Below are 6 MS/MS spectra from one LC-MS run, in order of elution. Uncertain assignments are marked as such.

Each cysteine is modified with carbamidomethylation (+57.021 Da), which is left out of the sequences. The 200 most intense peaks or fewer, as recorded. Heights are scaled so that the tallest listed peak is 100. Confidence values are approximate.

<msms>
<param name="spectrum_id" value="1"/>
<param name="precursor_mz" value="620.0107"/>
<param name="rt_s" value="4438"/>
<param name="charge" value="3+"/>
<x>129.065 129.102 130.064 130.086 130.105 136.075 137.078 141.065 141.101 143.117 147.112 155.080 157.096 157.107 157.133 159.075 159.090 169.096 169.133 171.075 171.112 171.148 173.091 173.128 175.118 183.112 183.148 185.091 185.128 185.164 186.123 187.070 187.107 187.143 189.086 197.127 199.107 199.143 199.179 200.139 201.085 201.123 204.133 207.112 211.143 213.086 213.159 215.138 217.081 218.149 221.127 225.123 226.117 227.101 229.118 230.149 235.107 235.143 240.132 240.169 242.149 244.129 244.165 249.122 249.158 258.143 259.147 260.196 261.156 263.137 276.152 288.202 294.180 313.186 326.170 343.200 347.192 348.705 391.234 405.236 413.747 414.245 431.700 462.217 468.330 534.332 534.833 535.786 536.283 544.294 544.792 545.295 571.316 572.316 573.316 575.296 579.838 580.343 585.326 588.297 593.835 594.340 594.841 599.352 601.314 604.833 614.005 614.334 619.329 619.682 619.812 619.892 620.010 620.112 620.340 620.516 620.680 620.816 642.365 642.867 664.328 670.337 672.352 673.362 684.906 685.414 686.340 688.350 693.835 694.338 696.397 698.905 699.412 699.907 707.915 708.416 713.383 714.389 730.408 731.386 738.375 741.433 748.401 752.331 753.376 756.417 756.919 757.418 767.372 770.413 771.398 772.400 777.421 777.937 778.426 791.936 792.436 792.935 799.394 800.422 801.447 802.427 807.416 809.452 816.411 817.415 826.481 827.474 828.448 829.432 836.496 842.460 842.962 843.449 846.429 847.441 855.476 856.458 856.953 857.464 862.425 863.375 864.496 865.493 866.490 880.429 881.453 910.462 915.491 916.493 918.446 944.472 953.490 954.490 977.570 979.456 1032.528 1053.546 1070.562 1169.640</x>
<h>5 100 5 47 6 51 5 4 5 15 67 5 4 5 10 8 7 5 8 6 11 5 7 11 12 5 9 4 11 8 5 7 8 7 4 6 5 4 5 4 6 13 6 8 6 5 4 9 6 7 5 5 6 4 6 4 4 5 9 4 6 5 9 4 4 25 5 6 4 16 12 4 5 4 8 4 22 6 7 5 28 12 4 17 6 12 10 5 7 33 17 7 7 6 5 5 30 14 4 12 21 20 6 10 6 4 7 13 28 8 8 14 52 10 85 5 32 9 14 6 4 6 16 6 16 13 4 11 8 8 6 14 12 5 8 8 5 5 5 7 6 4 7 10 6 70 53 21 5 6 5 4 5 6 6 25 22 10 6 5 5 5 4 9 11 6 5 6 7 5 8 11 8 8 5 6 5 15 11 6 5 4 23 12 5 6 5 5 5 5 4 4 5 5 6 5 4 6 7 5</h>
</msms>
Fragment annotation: -
Leading candidate: no peptide assigned

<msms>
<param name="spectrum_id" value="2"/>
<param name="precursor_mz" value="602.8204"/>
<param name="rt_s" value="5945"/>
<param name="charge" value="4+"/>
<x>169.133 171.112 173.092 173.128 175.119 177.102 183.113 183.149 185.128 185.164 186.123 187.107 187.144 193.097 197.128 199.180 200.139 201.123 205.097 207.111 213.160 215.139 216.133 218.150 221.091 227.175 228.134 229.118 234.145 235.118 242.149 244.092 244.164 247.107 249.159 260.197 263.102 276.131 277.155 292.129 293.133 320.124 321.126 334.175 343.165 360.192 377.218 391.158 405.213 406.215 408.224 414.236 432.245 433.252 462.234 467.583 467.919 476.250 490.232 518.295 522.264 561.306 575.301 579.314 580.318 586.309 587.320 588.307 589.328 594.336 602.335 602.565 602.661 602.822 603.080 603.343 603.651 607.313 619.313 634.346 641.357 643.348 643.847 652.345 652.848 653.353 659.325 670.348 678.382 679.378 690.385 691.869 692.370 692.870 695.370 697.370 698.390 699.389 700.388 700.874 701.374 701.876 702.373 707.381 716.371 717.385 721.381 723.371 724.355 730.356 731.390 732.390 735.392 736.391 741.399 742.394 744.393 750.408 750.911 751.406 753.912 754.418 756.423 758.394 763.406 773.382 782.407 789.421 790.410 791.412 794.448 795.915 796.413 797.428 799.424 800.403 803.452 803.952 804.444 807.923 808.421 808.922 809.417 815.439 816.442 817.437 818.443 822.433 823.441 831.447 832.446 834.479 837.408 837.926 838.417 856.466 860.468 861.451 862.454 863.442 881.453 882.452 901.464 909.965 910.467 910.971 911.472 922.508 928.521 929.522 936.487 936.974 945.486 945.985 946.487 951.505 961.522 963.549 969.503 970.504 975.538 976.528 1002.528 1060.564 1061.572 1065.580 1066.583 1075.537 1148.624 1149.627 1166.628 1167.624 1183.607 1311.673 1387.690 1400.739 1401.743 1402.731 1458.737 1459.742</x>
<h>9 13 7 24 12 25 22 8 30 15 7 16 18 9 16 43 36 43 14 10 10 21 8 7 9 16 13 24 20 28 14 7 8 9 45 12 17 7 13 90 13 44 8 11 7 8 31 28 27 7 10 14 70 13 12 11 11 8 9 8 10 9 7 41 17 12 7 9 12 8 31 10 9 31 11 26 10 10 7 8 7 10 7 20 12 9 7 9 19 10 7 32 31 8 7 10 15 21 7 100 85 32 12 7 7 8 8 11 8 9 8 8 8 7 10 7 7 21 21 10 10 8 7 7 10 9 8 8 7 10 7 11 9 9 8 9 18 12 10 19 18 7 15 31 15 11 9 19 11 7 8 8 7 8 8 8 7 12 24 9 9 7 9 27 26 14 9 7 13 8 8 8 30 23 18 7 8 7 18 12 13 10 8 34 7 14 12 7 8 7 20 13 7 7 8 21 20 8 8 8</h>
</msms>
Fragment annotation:
m/z 234.145: y2 +SK
m/z 432.245: y4 +PT
m/z 579.314: y5 +F
m/z 678.382: y6 +V
m/z 815.439: y7 +H
m/z 408.224: y7(2+)
m/z 928.521: y8 +I
m/z 1065.580: y9 +H
m/z 1166.628: y10 +T
m/z 652.345: y11(2+) +H
m/z 1400.739: y12 +P
m/z 700.874: y12(2+)
m/z 467.583: y12(3+)
m/z 750.408: y13(2+) +V
m/z 807.923: y14(2+) +D
m/z 881.453: y15(2+) +F
m/z 909.965: y16(2+) +G
m/z 945.486: y17(2+) +A
m/z 292.129: b3 +AGY
m/z 405.213: b4 +I
m/z 518.295: b5 +I
m/z 589.328: b6 +A
m/z 216.133: y2-H2O
m/z 414.236: y4-H2O
m/z 561.306: y5-H2O
m/z 797.428: y7-H2O
m/z 1148.624: y10-H2O
m/z 575.301: y10-NH3(2+)
m/z 643.348: y11-H2O(2+)
m/z 691.869: y12-H2O(2+)
m/z 741.399: y13-H2O(2+)
m/z 936.487: y17-H2O(2+)
m/z 936.974: y17-NH3(2+)
m/z 377.218: a4
m/z 602.565: p(4+)
m/z 242.149: internal IAG
m/z 276.131: internal AGF
m/z 320.124: internal GFD
m/z 334.175: internal GYI
m/z 391.158: internal AGFD
m/z 586.309: internal PHTHI
m/z 723.371: internal PHTHIH
m/z 293.133: b3 M+1
m/z 321.126: internal GFD M+1
m/z 406.215: b4 M+1
m/z 433.252: y4 M+1
m/z 467.919: y12(3+) M+1
m/z 580.318: y5 M+1
m/z 643.847: y11-H2O(2+) M+1
m/z 652.848: y11(2+) M+1
m/z 653.353: y11(2+) M+2
m/z 692.370: y12-H2O(2+) M+1
m/z 692.870: y12-H2O(2+) M+2
m/z 701.374: y12(2+) M+1
m/z 701.876: y12(2+) M+2
m/z 702.373: y12(2+) M+3
m/z 750.911: y13(2+) M+1
m/z 751.406: y13(2+) M+2
m/z 808.421: y14(2+) M+1
m/z 808.922: y14(2+) M+2
m/z 816.442: y7 M+1
m/z 910.467: y16(2+) M+1
m/z 910.971: y16(2+) M+2
m/z 911.472: y16(2+) M+3
m/z 929.522: y8 M+1
m/z 945.985: y17(2+) M+1
m/z 946.487: y17(2+) M+2
m/z 1066.583: y9 M+1
m/z 1149.627: y10-H2O M+1
m/z 1167.624: y10 M+1
m/z 1401.743: y12 M+1
Leading candidate: AGYIIAGFDVPHTHIHVFPTSK via the M+1 peak
Posterior probability: 99%
Elemental formula: C114H167N29O29
Monoisotopic mass: 2406.2485 Da
Stretches of unproven order: A1-Y3, P19-T20, S21-K22

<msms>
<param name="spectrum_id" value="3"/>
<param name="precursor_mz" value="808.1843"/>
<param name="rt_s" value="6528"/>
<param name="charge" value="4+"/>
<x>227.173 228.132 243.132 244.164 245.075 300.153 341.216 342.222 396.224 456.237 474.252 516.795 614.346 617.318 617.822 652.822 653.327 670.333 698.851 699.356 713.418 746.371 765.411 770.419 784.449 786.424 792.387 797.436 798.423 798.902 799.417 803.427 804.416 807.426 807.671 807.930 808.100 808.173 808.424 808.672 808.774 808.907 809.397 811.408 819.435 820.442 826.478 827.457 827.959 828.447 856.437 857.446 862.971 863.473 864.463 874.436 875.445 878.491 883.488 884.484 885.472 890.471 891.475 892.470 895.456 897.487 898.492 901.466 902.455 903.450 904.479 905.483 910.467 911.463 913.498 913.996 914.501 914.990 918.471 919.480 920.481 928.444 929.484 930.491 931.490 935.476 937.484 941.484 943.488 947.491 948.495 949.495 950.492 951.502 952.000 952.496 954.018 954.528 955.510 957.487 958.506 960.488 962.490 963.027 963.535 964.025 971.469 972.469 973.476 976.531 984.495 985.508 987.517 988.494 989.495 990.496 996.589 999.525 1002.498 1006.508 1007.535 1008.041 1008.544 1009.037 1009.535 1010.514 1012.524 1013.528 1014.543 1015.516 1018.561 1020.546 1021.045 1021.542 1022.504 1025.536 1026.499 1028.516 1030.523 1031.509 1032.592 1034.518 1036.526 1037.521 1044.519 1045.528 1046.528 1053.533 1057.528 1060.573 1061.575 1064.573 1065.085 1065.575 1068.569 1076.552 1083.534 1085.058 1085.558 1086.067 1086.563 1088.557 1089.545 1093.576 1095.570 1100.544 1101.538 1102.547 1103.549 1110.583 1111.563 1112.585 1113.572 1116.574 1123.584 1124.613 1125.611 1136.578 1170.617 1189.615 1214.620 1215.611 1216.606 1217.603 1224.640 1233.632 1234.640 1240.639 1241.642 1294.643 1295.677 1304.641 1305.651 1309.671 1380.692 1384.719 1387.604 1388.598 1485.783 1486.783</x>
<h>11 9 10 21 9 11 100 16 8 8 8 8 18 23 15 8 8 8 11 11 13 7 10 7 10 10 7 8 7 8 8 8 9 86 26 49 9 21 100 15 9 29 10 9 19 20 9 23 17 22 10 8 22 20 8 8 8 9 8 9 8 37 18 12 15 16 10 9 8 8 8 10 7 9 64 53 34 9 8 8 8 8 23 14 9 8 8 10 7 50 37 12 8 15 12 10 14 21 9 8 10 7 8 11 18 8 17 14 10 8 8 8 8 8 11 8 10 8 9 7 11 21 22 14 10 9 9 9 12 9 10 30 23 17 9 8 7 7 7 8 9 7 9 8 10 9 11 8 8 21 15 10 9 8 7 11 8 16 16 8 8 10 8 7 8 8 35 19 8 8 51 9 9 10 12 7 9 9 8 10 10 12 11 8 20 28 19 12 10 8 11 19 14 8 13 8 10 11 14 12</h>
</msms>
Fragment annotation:
m/z 244.164: y2 +PK
m/z 341.216: y3 +P
m/z 614.346: y6 +TTA
m/z 713.418: y7 +V
m/z 828.447: y8 +D
m/z 929.484: y9 +T
m/z 1044.519: y10 +D
m/z 1101.538: y11 +G
m/z 1214.620: y12 +I
m/z 827.457: y16(2+)
m/z 862.971: y17(2+) +A
m/z 913.498: y18(2+) +T
m/z 963.027: y19(2+) +V
m/z 1020.546: y20(2+) +D
m/z 1085.058: y21(2+) +E
m/z 819.435: b7
m/z 890.471: b8 +A
m/z 947.491: b9 +G
m/z 474.252: b9(2+)
m/z 1060.573: b10 +L
m/z 1189.615: b11 +E
m/z 1304.641: b12 +D
m/z 652.822: b12(2+)
m/z 951.502: b18(2+)
m/z 1008.041: b19(2+) +L
m/z 1064.573: b20(2+) +I
m/z 811.408: y8-NH3
m/z 456.237: y9-H2O(2+)
m/z 1026.499: y10-H2O
m/z 1083.534: y11-H2O
m/z 954.018: y19-H2O(2+)
m/z 954.528: y19-NH3(2+)
m/z 1076.552: y21-NH3(2+)
m/z 883.488: b9-CH4SO
m/z 1125.611: b11-CH4SO
m/z 1240.639: b12-CH4SO
m/z 999.525: b19-NH3(2+)
m/z 803.427: p-H2O(4+)
m/z 807.930: p(4+)
m/z 227.173: internal IL
m/z 243.132: internal LE
m/z 245.075: internal ED
m/z 300.153: internal GLE
m/z 342.222: y3 M+1
m/z 653.327: b12(2+) M+1
m/z 820.442: b7 M+1
m/z 827.959: y16(2+) M+1
m/z 863.473: y17(2+) M+1
m/z 884.484: b9-CH4SO M+1
m/z 891.475: b8 M+1
m/z 892.470: b8 M+2
m/z 913.996: y18(2+) M+1
m/z 914.501: y18(2+) M+2
m/z 930.491: y9 M+1
m/z 931.490: y9 M+2
m/z 948.495: b9 M+1
m/z 949.495: b9 M+2
m/z 950.492: b9 M+3
m/z 952.000: b18(2+) M+1
m/z 952.496: b18(2+) M+2
m/z 963.535: y19(2+) M+1
m/z 1008.544: b19(2+) M+1
m/z 1009.037: b19(2+) M+2
m/z 1009.535: b19(2+) M+3
m/z 1021.045: y20(2+) M+1
m/z 1021.542: y20(2+) M+2
m/z 1045.528: y10 M+1
m/z 1046.528: y10 M+2
m/z 1061.575: b10 M+1
m/z 1085.558: y21(2+) M+1
m/z 1086.067: y21(2+) M+2
m/z 1086.563: y21(2+) M+3
m/z 1102.547: y11 M+1
m/z 1103.549: y11 M+2
m/z 1241.642: b12-CH4SO M+1
m/z 1305.651: b12 M+1
Leading candidate: STTLRM[Oxidation]LAGLEDVTAGRILIGDTDVTTAPPK via the M+1 peak
Posterior probability: 99%
Elemental formula: C138H238N38O48S
Monoisotopic mass: 3227.7071 Da
Stretches of unproven order: S1-L7, G16-I18, T26-A28, P30-K31

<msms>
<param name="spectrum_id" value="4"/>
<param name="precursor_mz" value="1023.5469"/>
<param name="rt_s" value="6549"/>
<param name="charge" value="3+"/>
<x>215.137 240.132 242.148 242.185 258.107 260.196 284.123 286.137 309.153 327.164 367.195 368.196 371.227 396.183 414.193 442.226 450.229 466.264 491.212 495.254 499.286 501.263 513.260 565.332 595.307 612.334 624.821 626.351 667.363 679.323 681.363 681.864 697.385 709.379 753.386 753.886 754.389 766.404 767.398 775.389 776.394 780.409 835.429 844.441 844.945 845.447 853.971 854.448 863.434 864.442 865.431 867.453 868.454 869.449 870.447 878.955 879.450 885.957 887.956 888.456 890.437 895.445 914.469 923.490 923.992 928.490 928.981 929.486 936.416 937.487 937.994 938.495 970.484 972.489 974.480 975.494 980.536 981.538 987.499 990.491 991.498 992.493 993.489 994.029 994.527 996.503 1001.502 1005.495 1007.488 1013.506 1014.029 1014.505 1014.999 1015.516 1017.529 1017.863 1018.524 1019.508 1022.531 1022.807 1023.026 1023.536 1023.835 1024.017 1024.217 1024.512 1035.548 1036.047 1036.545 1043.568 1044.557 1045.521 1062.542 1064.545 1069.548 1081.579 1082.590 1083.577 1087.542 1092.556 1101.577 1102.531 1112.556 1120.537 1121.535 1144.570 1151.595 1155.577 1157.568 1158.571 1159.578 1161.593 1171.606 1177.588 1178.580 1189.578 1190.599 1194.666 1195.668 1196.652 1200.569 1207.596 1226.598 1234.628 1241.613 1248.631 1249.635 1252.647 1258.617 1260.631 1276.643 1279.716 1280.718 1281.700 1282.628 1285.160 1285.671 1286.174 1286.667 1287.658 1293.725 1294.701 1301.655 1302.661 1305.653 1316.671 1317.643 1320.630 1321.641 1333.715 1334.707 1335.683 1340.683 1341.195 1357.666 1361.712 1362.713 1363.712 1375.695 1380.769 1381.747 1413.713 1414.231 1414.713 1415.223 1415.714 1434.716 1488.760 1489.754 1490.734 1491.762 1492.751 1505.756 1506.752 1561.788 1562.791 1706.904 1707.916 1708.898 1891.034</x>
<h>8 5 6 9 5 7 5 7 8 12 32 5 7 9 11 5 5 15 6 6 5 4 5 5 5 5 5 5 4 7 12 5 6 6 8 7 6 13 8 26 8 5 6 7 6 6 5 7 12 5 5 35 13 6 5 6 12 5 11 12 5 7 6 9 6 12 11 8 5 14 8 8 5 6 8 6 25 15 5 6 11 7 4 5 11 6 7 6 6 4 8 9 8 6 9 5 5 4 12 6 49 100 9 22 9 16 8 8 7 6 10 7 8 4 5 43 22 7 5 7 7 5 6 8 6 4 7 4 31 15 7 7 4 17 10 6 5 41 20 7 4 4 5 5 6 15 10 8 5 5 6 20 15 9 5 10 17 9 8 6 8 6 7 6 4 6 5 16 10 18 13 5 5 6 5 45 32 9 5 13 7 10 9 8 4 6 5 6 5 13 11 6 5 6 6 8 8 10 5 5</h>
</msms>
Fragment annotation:
m/z 367.195: y3 +YGK
m/z 466.264: y4 +V
m/z 565.332: y5 +V
m/z 766.404: y7 +SN
m/z 867.453: y8 +T
m/z 980.536: y9 +I
m/z 1081.579: y10 +T
m/z 1194.666: y11 +L
m/z 1293.725: y12 +V
m/z 1380.769: y13 +S
m/z 1706.904: y16 +PTQ
m/z 853.971: y16(2+)
m/z 1891.034: y18 +AI
m/z 242.185: b2 +IK
m/z 371.227: b3 +E
m/z 499.286: b4 +Q
m/z 1177.588: b9
m/z 1248.631: b10 +A
m/z 624.821: b10(2+)
m/z 1361.712: b11 +I
m/z 681.363: b11(2+)
m/z 780.409: b13(2+) +PT
m/z 844.441: b14(2+) +Q
m/z 887.956: b15(2+) +S
m/z 937.487: b16(2+) +V
m/z 994.029: b17(2+) +L
m/z 1044.557: b18(2+) +T
m/z 1064.545: y10-NH3
m/z 994.527: y19-H2O(2+)
m/z 1340.683: y24-NH3(2+)
m/z 835.429: b14-H2O(2+)
m/z 878.955: b15-H2O(2+)
m/z 879.450: b15-NH3(2+)
m/z 928.490: b16-H2O(2+)
m/z 1035.548: b18-H2O(2+)
m/z 1333.715: a11
m/z 1017.529: p-NH3(3+)
m/z 215.137: internal LT
m/z 258.107: internal EQ
m/z 309.153: internal PTQ-H2O
m/z 327.164: internal PTQ
m/z 414.193: internal PTQS
m/z 626.351: internal PTQSVL
m/z 368.196: y3 M+1
m/z 681.864: b11(2+) M+1
m/z 844.945: b14(2+) M+1
m/z 845.447: b14(2+) M+2
m/z 868.454: y8 M+1
m/z 888.456: b15(2+) M+1
m/z 937.994: b16(2+) M+1
m/z 938.495: b16(2+) M+2
m/z 981.538: y9 M+1
m/z 1017.863: p-NH3(3+) M+1
m/z 1036.047: b18-H2O(2+) M+1
m/z 1036.545: b18-H2O(2+) M+2
m/z 1082.590: y10 M+1
m/z 1195.668: y11 M+1
m/z 1249.635: b10 M+1
m/z 1334.707: a11 M+1
m/z 1341.195: y24-NH3(2+) M+1
m/z 1362.713: b11 M+1
m/z 1363.712: b11 M+2
m/z 1707.916: y16 M+1
Leading candidate: IKEQPFYRDAIPTQSVLTITSNVVYGK via the M+1 peak
Posterior probability: 90%
Elemental formula: C140H223N35O42
Monoisotopic mass: 3066.6390 Da
Stretches of unproven order: I1-K2, P5-D9, P12-T13, S21-N22, Y25-K27

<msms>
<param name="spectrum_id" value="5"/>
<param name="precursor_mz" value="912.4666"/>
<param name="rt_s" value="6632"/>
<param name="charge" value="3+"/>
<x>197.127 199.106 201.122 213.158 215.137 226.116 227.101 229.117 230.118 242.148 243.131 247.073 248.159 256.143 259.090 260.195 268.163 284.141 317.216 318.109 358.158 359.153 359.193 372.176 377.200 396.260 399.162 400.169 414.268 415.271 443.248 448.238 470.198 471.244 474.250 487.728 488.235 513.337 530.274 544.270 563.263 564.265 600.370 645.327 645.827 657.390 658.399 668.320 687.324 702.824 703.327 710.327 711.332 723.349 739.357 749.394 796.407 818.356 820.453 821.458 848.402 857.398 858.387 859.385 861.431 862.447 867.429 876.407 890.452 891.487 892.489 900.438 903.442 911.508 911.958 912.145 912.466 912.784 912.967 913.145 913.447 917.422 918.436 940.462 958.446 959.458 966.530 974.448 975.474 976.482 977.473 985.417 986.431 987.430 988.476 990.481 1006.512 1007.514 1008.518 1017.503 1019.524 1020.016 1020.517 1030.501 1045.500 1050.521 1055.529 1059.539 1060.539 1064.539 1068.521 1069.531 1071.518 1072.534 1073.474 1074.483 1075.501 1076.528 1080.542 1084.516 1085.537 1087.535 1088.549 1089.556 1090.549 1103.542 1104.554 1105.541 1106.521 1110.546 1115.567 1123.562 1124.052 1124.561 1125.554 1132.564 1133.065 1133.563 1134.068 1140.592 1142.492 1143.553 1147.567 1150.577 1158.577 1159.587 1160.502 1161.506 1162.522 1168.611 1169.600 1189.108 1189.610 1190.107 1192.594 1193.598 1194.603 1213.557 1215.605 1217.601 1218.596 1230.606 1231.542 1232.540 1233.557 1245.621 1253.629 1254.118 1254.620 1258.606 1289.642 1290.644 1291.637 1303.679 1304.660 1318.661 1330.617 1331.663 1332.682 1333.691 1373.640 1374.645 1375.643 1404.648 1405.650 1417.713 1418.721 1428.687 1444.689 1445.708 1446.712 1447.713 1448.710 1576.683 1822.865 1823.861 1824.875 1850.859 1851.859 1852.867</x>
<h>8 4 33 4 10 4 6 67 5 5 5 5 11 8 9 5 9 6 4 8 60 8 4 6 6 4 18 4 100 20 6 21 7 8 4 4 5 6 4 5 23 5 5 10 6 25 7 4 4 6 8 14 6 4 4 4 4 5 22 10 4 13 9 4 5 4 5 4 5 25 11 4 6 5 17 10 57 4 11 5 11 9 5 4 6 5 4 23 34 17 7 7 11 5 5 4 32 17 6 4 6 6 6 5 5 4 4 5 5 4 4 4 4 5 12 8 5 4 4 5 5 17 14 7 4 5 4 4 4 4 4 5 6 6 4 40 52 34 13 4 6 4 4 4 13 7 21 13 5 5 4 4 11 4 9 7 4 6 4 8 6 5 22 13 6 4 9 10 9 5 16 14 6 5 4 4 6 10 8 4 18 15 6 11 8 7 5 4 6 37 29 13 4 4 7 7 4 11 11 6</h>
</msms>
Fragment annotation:
m/z 260.195: y2 +LK
m/z 317.216: y3 +G
m/z 414.268: y4 +P
m/z 513.337: y5 +V
m/z 600.370: y6 +S
m/z 657.390: y7 +G
m/z 820.453: y8 +Y
m/z 891.487: y9 +A
m/z 1006.512: y10 +D
m/z 1192.594: y11 +W
m/z 1289.642: y12 +P
m/z 645.327: y12(2+)
m/z 1019.524: y18(2+)
m/z 1132.564: y20(2+) +PE
m/z 1189.108: y21(2+) +L
m/z 1253.629: y22(2+) +E
m/z 229.117: b2 +VE
m/z 358.158: b3 +E
m/z 471.244: b4 +L
m/z 966.530: b8
m/z 1168.611: b10 +TT
m/z 1331.663: b11 +Y
m/z 1445.708: b12 +N
m/z 396.260: y4-H2O
m/z 876.407: y16-NH3(2+)
m/z 1123.562: y20-H2O(2+)
m/z 1428.687: b12-NH3
m/z 201.122: a2
m/z 443.248: a4
m/z 1303.679: a11
m/z 197.127: internal VP
m/z 199.106: internal PE-CO
m/z 215.137: internal EL-CO
m/z 227.101: internal PE
m/z 243.131: internal EL
m/z 259.090: internal EE
m/z 268.163: internal PGL
m/z 372.176: internal EEL
m/z 399.162: internal PWD
m/z 470.198: internal PWDA
m/z 230.118: b2 M+1
m/z 400.169: internal PWD M+1
m/z 415.271: y4 M+1
m/z 645.827: y12(2+) M+1
m/z 658.399: y7 M+1
m/z 821.458: y8 M+1
m/z 892.489: y9 M+1
m/z 1007.514: y10 M+1
m/z 1008.518: y10 M+2
m/z 1133.065: y20(2+) M+1
m/z 1133.563: y20(2+) M+2
m/z 1134.068: y20(2+) M+3
m/z 1189.610: y21(2+) M+1
m/z 1190.107: y21(2+) M+2
m/z 1193.598: y11 M+1
m/z 1194.603: y11 M+2
m/z 1290.644: y12 M+1
m/z 1291.637: y12 M+2
m/z 1446.712: b12 M+1
m/z 1447.713: b12 M+2
m/z 1448.710: b12 M+3
Leading candidate: VEELPELRTTYNPWDAYGSVPGLK via the M+1 peak
Posterior probability: 99%
Elemental formula: C125H188N30O39
Monoisotopic mass: 2733.3650 Da
Stretches of unproven order: V1-E2, P5-E6, L7-R8, L23-K24

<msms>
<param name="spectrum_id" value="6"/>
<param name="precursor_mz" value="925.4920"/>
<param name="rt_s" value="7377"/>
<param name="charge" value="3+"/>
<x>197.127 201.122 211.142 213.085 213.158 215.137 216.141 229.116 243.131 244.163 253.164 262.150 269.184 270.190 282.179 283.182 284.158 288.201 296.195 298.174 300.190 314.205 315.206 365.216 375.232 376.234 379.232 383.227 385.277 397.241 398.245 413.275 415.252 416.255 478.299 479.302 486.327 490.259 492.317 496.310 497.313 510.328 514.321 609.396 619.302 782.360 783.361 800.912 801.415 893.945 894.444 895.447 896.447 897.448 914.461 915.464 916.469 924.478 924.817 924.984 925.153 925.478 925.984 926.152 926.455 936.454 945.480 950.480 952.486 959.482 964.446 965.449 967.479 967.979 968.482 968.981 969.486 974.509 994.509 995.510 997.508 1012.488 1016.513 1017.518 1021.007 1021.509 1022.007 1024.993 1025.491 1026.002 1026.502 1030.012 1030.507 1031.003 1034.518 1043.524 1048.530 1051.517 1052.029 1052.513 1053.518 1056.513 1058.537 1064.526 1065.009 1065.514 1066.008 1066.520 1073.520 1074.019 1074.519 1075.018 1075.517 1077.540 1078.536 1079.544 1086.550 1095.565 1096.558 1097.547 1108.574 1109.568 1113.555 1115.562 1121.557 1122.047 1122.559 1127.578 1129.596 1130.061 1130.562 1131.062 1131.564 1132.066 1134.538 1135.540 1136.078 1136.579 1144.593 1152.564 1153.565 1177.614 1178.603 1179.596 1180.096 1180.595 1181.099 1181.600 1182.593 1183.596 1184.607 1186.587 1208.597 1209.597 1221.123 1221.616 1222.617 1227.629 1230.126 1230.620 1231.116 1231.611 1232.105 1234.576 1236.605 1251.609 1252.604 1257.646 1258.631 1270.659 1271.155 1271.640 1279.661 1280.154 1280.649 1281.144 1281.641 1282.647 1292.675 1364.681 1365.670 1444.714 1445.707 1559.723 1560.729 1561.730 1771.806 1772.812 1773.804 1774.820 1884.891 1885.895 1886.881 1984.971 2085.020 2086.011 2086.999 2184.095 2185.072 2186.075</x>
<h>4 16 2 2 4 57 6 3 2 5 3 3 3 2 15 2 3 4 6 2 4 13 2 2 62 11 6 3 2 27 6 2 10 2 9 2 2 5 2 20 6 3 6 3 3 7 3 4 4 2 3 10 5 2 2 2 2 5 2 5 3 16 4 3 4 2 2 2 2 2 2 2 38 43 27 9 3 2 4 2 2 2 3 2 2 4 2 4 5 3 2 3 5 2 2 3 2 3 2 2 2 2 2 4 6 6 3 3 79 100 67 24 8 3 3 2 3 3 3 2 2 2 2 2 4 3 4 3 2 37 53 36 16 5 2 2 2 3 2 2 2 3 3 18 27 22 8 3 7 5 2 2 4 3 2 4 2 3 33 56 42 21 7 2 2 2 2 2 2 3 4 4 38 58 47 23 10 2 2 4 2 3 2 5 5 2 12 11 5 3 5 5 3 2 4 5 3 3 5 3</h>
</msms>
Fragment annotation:
m/z 262.150: y2 +RS
m/z 375.232: y3 +I
m/z 490.259: y4 +D
m/z 619.302: y5 +E
m/z 782.360: y6 +Y
m/z 895.447: y7 +L
m/z 994.509: y8 +V
m/z 1095.565: y9 +T
m/z 1182.593: y10 +S
m/z 1444.714: y12 +YV
m/z 800.912: y13(2+) +R
m/z 893.945: y15(2+) +GE
m/z 967.479: y16(2+) +F
m/z 1024.993: y17(2+) +D
m/z 1073.520: y18(2+) +P
m/z 1130.061: y19(2+) +I
m/z 1179.596: y20(2+) +V
m/z 1230.126: y21(2+) +T
m/z 1279.661: y22(2+) +V
m/z 215.137: b2 +TI
m/z 314.205: b3 +V
m/z 415.252: b4 +T
m/z 514.321: b5 +V
m/z 1065.009: y18-NH3(2+)
m/z 1121.557: y19-NH3(2+)
m/z 1221.123: y21-H2O(2+)
m/z 1221.616: y21-NH3(2+)
m/z 197.127: b2-H2O
m/z 296.195: b3-H2O
m/z 397.241: b4-H2O
m/z 496.310: b5-H2O
m/z 609.396: b6-H2O
m/z 486.327: a5
m/z 924.817: p(3+)
m/z 201.122: internal VT
m/z 211.142: internal IP
m/z 213.085: internal PD
m/z 213.158: internal IV
m/z 229.116: internal DI
m/z 270.190: internal IR
m/z 282.179: internal VTV-H2O
m/z 300.190: internal VTV
m/z 413.275: internal IVTV
m/z 216.141: b2 M+1
m/z 283.182: internal VTV-H2O M+1
m/z 315.206: b3 M+1
m/z 376.234: y3 M+1
m/z 398.245: b4-H2O M+1
m/z 416.255: b4 M+1
m/z 497.313: b5-H2O M+1
m/z 783.361: y6 M+1
m/z 801.415: y13(2+) M+1
m/z 894.444: y15(2+) M+1
m/z 896.447: y7 M+1
m/z 897.448: y7 M+2
m/z 925.153: p(3+) M+1
m/z 967.979: y16(2+) M+1
m/z 968.482: y16(2+) M+2
m/z 968.981: y16(2+) M+3
m/z 995.510: y8 M+1
m/z 1025.491: y17(2+) M+1
m/z 1065.514: y18-NH3(2+) M+1
m/z 1066.008: y18-NH3(2+) M+2
m/z 1074.019: y18(2+) M+1
m/z 1074.519: y18(2+) M+2
m/z 1075.018: y18(2+) M+3
m/z 1130.562: y19(2+) M+1
m/z 1131.062: y19(2+) M+2
m/z 1131.564: y19(2+) M+3
m/z 1180.096: y20(2+) M+1
m/z 1180.595: y20(2+) M+2
m/z 1181.099: y20(2+) M+3
m/z 1183.596: y10 M+1
m/z 1184.607: y10 M+2
m/z 1230.620: y21(2+) M+1
m/z 1231.116: y21(2+) M+2
m/z 1231.611: y21(2+) M+3
m/z 1280.154: y22(2+) M+1
m/z 1280.649: y22(2+) M+2
m/z 1281.144: y22(2+) M+3
m/z 1445.707: y12 M+1
Leading candidate: TIVTVIPDFGERYVSTVLYEDIRS via the M+2 peak
Posterior probability: 99%
Elemental formula: C126H198N30O40
Monoisotopic mass: 2771.4382 Da
Stretches of unproven order: T1-I2, G10-E11, Y13-V14, R23-S24

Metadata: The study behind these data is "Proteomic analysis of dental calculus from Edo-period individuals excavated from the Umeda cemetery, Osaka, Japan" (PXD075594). Experimental condition: organism: Homo sapiens; material: dental calculus (archaeological). The protein sample was treated with trypsin for digestion. Note that the data were acquired on Q Exactive Plus with HCD fragmentation.